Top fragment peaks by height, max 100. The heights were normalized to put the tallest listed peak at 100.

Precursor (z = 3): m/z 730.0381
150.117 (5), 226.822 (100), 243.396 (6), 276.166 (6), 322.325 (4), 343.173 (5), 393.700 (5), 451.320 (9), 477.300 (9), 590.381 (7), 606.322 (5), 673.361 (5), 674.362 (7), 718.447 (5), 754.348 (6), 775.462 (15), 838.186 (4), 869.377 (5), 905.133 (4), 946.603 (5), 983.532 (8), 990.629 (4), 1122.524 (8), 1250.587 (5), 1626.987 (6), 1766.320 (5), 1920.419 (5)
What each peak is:
* 276.166 = y2+ +TR
* 754.348 = y5+ +YWE
* 869.377 = y6+ +D
* 477.300 = b2+ +[TMTpro]-TA
* 590.381 = b3+ +L
* 718.447 = b4+ +Q
* 775.462 = b5+ +G
* 1122.524 = y9-CH4SO+
Candidates:
1. [TMTpro]-TALQGVQGM[Oxidation]LDYWETR - highly likely
Modified residues: a TMTpro tag on the N-terminus and oxidation on M9; Molecular formula: C90[13C]7H151N23[15N]2O30S; Error: -1.4 ppm; Matched intensity: 23%; Residues whose order the peaks leave open: T1-A2, V6-L10, Y12-E14, T15-R16

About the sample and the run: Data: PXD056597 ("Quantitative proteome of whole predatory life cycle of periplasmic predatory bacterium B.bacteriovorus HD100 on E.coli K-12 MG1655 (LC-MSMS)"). The sample comes from Bdellovibrio bacteriovorus HD100. Sample details: strain: HD100 and K-12 MG1655; material: cell pellet; genotype: wild type; medium: Ca/HEPES buffer. Digestion of the proteins employed trypsin. Instrument used: Orbitrap Fusion Lumos.